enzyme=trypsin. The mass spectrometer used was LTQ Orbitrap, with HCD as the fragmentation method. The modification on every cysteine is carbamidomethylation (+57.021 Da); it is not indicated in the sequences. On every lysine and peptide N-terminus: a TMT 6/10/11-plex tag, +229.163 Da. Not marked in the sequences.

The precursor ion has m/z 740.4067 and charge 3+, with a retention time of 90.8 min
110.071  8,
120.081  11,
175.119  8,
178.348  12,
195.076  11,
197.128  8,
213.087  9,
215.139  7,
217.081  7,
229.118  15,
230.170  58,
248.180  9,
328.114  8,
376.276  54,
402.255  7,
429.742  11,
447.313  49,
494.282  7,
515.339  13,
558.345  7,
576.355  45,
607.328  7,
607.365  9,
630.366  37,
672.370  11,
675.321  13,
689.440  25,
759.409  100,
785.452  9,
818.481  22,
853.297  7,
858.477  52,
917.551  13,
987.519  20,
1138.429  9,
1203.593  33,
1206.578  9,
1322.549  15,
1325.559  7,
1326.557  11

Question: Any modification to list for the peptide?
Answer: No modifications to list.

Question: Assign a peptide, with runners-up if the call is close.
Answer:
1. ATIDEVETDVVEIEAK - near certain

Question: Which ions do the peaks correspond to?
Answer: 197.128 [internal-TI-H2O]; 215.139 [internal-TI]; 217.081 [internal-TD]; 229.118 [internal-ID]; 230.170 [whole tag]; 376.276 [y1]; 402.255 [b2]; 447.313 [y2]; 515.339 [b3]; 558.345 [y3-H2O]; 576.355 [y3]; 630.366 [b4]; 672.370 [y10-H2O²⁺]; 689.440 [y4]; 759.409 [b5]; 818.481 [y5]; 858.477 [b6]; 917.551 [y6]; 987.519 [b7]; 1203.593 [b9]

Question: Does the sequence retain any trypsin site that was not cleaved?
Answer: No, none.

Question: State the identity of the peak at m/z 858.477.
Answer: The peak at m/z 858.477 comes from b6, that is, the first 6 residues (ATIDEV), charge 1+.